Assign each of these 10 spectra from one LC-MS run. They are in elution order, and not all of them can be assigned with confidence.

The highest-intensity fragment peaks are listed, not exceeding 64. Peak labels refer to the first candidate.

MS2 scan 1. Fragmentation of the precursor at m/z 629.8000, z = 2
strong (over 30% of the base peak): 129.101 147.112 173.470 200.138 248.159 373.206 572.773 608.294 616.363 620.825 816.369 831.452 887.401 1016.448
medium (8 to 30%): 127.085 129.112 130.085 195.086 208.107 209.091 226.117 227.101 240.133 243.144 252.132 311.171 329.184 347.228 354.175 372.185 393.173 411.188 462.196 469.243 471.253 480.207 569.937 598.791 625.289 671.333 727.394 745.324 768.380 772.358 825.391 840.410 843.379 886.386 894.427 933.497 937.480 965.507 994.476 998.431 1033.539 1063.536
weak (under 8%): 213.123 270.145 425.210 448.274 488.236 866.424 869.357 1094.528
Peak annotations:
| m/z | ion |
|---|---|
| 129.101 | y1-18 |
| 130.085 | y1-17 |
| 147.112 | y1 |
| 226.117 | b2-17 |
| 243.144 | b2 |
| 354.175 | b3-18 |
| 372.185 | b3 |
| 373.206 | y3 |
| 425.210 | b4-18 |
| 488.236 | y4 |
| 572.773 | y10(2+) |
| 625.289 | b6-18 |
| 745.324 | y6 |
| 816.369 | y7 |
| 869.357 | b8-17 |
| 886.386 | b8 |
| 887.401 | y8 |
| 998.431 | y9-18 |
| 1016.448 | y9 |
Candidate: [Carbamyl]-AKEAAEQDPEK [80%]
Neutral mass: 1257.585 Da

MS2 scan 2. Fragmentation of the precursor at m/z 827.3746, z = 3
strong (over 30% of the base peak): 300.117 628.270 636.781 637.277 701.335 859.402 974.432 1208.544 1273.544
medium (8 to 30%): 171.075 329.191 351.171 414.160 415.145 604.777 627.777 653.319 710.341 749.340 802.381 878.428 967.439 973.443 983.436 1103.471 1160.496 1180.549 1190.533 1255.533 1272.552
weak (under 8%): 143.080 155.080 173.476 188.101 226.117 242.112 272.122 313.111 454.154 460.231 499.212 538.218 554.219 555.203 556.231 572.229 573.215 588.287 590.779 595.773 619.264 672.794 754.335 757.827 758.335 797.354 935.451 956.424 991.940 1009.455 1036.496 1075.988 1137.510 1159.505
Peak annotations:
| m/z | ion |
|---|---|
| 143.080 | int. P[Oxidation]G-28 |
| 155.080 | int. GP |
| 171.075 | int. P[Oxidation]G |
| 226.117 | int. GPA |
| 242.112 | int. P[Oxidation]GA |
| 272.122 | int. GTP[Oxidation] |
| 300.117 | int. GEP[Oxidation] |
| 313.111 | b4-18 |
| 329.191 | y3 |
| 351.171 | y7(2+) |
| 414.160 | int. P[Oxidation]GEN |
| 460.231 | y4 |
| 499.212 | b6 |
| 538.218 | b7-18 |
| 556.231 | b7 |
| 572.229 | int. P[Oxidation]GENGT |
| 588.287 | y6 |
| 595.773 | b14-18(2+) |
| 604.777 | b14(2+) |
| 627.777 | y13-18(2+) |
| 628.270 | y13-17(2+) |
| 636.781 | y13(2+) |
| 701.335 | y7 |
| 754.335 | b17(2+) |
| 802.381 | y8 |
| 859.402 | y9 |
| 956.424 | y10-17 |
| 967.439 | b11 |
| 973.443 | y10 |
| 1137.510 | b13 |
| 1159.505 | y12 |
| 1180.549 | a14 |
| 1190.533 | b14-18 |
| 1208.544 | b14 |
| 1255.533 | y13-17 |
| 1272.552 | y13 |
Candidate: GDTGPAGPKGEP[Oxidation]GAP[Oxidation]GENGTP[Oxidation]GAMGPR [35%]; else GDTGPAGP[Oxidation]KGEPGAP[Oxidation]GENGTP[Oxidation]GAMGPR [25%]; else GDTGP[Oxidation]AGPKGEPGAP[Oxidation]GENGTP[Oxidation]GAMGPR [10%]
Neutral mass: 2479.102 Da

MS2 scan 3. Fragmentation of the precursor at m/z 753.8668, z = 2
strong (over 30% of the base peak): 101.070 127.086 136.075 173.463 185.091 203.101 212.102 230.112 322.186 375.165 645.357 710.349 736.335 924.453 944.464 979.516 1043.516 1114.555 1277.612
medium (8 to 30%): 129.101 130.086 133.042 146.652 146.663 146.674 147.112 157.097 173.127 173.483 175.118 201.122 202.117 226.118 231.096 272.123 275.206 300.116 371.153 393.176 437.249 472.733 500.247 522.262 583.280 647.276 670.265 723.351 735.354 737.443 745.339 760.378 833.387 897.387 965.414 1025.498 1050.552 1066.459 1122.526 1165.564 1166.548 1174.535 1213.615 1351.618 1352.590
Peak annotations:
| m/z | ion |
|---|---|
| 101.070 | a1 |
| 129.101 | y1-18 |
| 130.086 | y1-17 |
| 136.075 | imm. Y |
| 147.112 | y1 |
| 202.117 | a2 |
| 212.102 | b2-18 |
| 230.112 | b2 |
| 375.165 | b3-18 |
| 393.176 | b3 |
| 500.247 | y4 |
| 522.262 | y9(2+) |
| 583.280 | y5-64 |
| 647.276 | y5 |
| 745.339 | prec-17(2+) |
| 833.387 | y7 |
| 979.516 | y9-64 |
| 1025.498 | y9-18 |
| 1043.516 | y9 |
| 1050.552 | y10-64 |
| 1114.555 | y10 |
| 1213.615 | y11-64 |
| 1277.612 | y11 |
Candidate: [Carbamidomethyl]-ATYAPLSVM[Oxidation]HSEK [65%]
Neutral mass: 1505.719 Da

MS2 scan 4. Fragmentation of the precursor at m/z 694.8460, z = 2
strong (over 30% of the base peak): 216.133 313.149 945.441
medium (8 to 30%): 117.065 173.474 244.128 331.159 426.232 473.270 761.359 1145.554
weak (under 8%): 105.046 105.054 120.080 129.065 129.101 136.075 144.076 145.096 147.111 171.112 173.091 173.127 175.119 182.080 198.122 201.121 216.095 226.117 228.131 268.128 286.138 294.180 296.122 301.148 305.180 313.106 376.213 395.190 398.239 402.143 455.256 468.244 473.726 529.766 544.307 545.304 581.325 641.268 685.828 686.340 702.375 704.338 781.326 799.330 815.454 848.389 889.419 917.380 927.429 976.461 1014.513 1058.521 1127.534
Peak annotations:
| m/z | ion |
|---|---|
| 117.065 | a1 |
| 129.065 | int. AG |
| 129.101 | y1-18 |
| 147.111 | y1 |
| 173.127 | int. SL-28 |
| 201.121 | int. SL |
| 216.133 | a2 |
| 226.117 | b2-18 |
| 244.128 | b2 |
| 305.180 | y3 |
| 313.149 | b3-18 |
| 331.159 | b3 |
| 376.213 | y4 |
| 402.143 | int. PSGC[Carbamidomethyl] |
| 426.232 | b4-18 |
| 455.256 | y5-18 |
| 473.270 | y5 |
| 529.766 | y11(2+) |
| 544.307 | y6 |
| 704.338 | y7 |
| 761.359 | y8 |
| 848.389 | y9 |
| 927.429 | y10-18 |
| 945.441 | y10 |
| 1058.521 | y11 |
| 1127.534 | y12-18 |
| 1145.554 | y12 |
Candidate: [Carbamidomethyl]-SVSLPSGC[Carbamidomethyl]APAGTK [70%]
Neutral mass: 1387.677 Da

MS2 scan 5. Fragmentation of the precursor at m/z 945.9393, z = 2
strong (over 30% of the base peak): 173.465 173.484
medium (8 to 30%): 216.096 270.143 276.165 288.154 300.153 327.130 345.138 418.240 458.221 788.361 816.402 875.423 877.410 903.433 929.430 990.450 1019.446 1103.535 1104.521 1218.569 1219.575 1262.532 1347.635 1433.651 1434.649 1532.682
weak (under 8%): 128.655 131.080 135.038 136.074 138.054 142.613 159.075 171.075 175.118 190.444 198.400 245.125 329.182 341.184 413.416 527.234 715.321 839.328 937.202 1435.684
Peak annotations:
| m/z | ion |
|---|---|
| 131.080 | a2 |
| 159.075 | b2 |
| 175.118 | y1 |
| 216.096 | b3 |
| 276.165 | y2 |
| 300.153 | int. GEL |
| 327.130 | b4-18 |
| 329.182 | int. LSQ |
| 345.138 | b4 |
| 418.240 | y4 |
| 458.221 | b5 |
| 875.423 | y9 |
| 990.450 | y10 |
| 1103.535 | y11 |
| 1218.569 | y12 |
| 1433.651 | y14 |
| 1434.649 | y14 iso1 |
Candidate: SAGELSQDLN[Deamidated]GNSQAAATR [99%]
Elemental formula: C74H123N25O33
Precursor mass error: -3.9 ppm
Matched intensity: 34%
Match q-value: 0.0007
Taxon: Labeo rohita
Neutral mass: 1889.864 Da

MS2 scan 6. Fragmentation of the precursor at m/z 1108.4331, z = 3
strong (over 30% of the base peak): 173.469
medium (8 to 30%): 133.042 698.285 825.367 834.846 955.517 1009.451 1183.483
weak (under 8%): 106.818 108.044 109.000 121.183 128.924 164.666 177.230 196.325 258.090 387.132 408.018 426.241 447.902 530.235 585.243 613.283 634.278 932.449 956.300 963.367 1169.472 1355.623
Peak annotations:
| m/z | ion |
|---|---|
| 133.042 | imm. C(cam) |
| 387.132 | int. PC[Carbamidomethyl]E |
| 585.243 | y10(2+) |
| 613.283 | y5 |
| 825.367 | y7 |
| 834.846 | y14(2+) |
| 956.300 | b8 |
| 1009.451 | y9 |
| 1169.472 | y10 |
| 1183.483 | y21(2+) |
Candidate: GLC[Carbamidomethyl]C[Carbamidomethyl]C[Carbamidomethyl]SAM[Oxidation]PGQGWGDPC[Carbamidomethyl]EIC[Carbamidomethyl]PSPDEEAHK as its M+2 isotope [55%]
Neutral mass: 3322.277 Da (M+2 peak)

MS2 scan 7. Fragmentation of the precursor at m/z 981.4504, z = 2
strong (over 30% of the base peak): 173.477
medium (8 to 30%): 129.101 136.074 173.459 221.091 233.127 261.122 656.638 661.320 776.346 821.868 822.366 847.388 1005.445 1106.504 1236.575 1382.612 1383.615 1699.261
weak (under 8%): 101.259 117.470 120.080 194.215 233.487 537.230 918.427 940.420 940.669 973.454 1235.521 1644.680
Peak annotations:
| m/z | ion |
|---|---|
| 120.080 | imm. F |
| 136.074 | imm. Y |
| 221.091 | b2 |
| 537.230 | int. PYFE |
| 661.320 | y6 |
| 776.346 | y7 |
| 821.868 | y15(2+) |
| 822.366 | y15(2+) iso1 |
| 847.388 | y8 |
| 918.427 | y9 |
| 1005.445 | y10 |
| 1106.504 | y11 |
| 1382.612 | y13 |
| 1383.615 | y13 iso1 |
Candidate: YGVPYFETSAAN[Deamidated]GENVSR [98%]
Elemental formula: C86H124N22O31
Precursor mass error: +3.0 ppm
Matched intensity: 44%
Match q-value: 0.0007
Taxon: Labeo rohita
Neutral mass: 1960.886 Da

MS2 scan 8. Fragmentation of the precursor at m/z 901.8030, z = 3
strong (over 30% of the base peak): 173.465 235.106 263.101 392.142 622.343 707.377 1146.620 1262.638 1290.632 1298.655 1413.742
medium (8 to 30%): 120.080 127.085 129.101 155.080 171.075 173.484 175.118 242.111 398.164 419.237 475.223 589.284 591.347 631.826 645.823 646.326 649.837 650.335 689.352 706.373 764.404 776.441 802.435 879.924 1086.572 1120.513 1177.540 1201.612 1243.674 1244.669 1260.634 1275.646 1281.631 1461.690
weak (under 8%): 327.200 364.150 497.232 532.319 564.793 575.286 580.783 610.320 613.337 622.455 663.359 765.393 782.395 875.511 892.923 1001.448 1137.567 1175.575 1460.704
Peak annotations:
| m/z | ion |
|---|---|
| 120.080 | imm. F |
| 127.085 | a2 |
| 155.080 | b2 |
| 175.118 | y1 |
| 242.111 | int. P[Oxidation]GA |
| 419.237 | y3 |
| 532.319 | y4 |
| 589.284 | b13(2+) |
| 613.337 | y11-18(2+) |
| 622.343 | y11(2+) |
| 645.823 | b14(2+) |
| 646.326 | y5-17 |
| 663.359 | y5 |
| 707.377 | y13(2+) |
| 764.404 | b8 |
| 776.441 | y6 |
| 875.511 | y7 |
| 1146.620 | y10 |
| 1177.540 | b13 |
| 1243.674 | y11 |
| 1244.669 | y11 iso1 |
| 1262.638 | a14 |
| 1290.632 | b14 |
| 1413.742 | y13 |
| 1460.704 | b16 |
Candidate: GPP[Oxidation]GRP[Oxidation]GLP[Oxidation]GADGLP[Oxidation]GPP[Oxidation]GTVLMLPFR [30%]
Neutral mass: 2702.387 Da

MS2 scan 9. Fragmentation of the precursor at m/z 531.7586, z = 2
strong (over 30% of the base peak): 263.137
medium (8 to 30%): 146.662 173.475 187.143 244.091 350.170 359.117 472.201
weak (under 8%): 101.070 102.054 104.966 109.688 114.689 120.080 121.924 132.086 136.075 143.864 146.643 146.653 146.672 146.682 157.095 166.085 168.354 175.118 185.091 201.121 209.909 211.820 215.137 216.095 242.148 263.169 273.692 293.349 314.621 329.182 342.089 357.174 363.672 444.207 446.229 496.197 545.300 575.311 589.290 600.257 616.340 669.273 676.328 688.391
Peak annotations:
| m/z | ion |
|---|---|
| 101.070 | imm. Q |
| 102.054 | imm. E |
| 120.080 | imm. F |
| 157.095 | int. SP-28 |
| 166.085 | y1 |
| 185.091 | int. SP |
| 201.121 | int. LS |
| 216.095 | a2 |
| 242.148 | int. IQ |
| 244.091 | b2 |
| 263.137 | y2 |
| 329.182 | int. QLS |
| 342.089 | b3-17 |
| 350.170 | y3 |
| 357.174 | int. DIQ |
| 359.117 | b3 |
| 444.207 | a4 |
| 472.201 | b4 |
| 600.257 | b5 |
Candidate: NEDIQLSPF [99%]
Elemental formula: C47H71N11O17
Precursor mass error: -0.3 ppm
Matched intensity: 57%
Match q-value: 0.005
Neutral mass: 1061.503 Da

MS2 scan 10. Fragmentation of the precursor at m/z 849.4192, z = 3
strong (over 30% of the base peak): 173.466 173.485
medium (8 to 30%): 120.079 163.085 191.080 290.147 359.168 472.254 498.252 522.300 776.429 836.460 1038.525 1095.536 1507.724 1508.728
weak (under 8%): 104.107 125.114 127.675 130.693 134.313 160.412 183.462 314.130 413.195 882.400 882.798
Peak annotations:
| m/z | ion |
|---|---|
| 120.079 | imm. F |
| 163.085 | a1 |
| 191.080 | b1 |
| 290.147 | b2 |
| 314.130 | int. PTD |
| 359.168 | b3-18 |
| 472.254 | b4-18 |
| 522.300 | y4 |
| 836.460 | y7 |
| 1038.525 | y9 |
| 1095.536 | y10 |
| 1507.724 | y14 |
| 1508.728 | b14 |
Candidate: [Carbamyl]-FVSISDLYAPTDVGSDSQVFISR [40%]
Neutral mass: 2545.236 Da

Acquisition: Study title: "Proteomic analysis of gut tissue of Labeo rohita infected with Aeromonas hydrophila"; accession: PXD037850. Sample organism: Labeo rohita. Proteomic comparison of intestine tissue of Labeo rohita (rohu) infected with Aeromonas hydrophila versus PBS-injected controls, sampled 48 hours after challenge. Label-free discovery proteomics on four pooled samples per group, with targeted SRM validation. Recorded for this sample: material: intestine tissue; treatment: vehicle (PBS injection); time: 48 hours post infection. Proteins were cut into peptides with trypsin. Mass spectrometer Orbitrap Fusion, fragmentation HCD.